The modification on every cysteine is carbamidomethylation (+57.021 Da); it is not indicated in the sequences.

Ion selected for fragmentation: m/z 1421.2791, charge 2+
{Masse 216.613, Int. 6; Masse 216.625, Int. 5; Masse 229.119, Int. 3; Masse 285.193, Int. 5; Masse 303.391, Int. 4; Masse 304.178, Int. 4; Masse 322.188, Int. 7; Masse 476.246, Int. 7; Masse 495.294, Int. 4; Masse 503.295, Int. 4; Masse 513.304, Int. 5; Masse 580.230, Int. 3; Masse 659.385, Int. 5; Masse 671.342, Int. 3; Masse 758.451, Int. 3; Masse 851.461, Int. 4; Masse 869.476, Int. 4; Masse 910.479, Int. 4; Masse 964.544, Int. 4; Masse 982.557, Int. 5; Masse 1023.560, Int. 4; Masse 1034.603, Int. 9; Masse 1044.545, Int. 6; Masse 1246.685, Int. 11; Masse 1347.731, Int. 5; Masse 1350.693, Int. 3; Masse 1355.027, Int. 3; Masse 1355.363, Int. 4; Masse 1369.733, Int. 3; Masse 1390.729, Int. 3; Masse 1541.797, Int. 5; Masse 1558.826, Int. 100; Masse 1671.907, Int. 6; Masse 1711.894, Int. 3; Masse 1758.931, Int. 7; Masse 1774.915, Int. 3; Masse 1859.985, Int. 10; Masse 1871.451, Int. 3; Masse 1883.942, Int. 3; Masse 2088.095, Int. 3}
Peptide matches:
#1 EVLK(carb)LQDITSIPNTPDYIVGVTNIR: high, 90%
Monoisotopic mass: 2840.5284 Da
Explained intensity: 73%
Backbone bonds with an ion: 14 of 24
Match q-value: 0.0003
Precursor neutral mass: 2840.544 Da
Order not shown by the fragments: E1-V2, L3-K4, L5-Q6, P12-N13, P15-D16, Y17-I18, G20-V21, T22-R25
Marked peaks: 229.119 b2, 285.193 internal-LK(carb), 495.294 b4-H2O, 503.295 y4, 513.304 b4, 659.385 y6, 758.451 y7, 851.461 b7-H2O, 869.476 b7, 964.544 b8-H2O, 982.557 b8, 1034.603 y9, 1044.545 y19++, 1246.685 y11, 1347.731 y12, 1541.797 y14-NH3, 1558.826 y14, 1671.907 y15, 1758.931 y16, 1859.985 y17, 2088.095 y19

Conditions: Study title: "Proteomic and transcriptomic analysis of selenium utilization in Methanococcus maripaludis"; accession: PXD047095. The sample was sourced from Methanococcus maripaludis. Sample conditions: strain: JJ (DSM 2067); genome: CP026606; material: cells; medium: McSe medium. Peptides were generated by digestion with trypsin. Spectra from Q Exactive, fragmentation method HCD.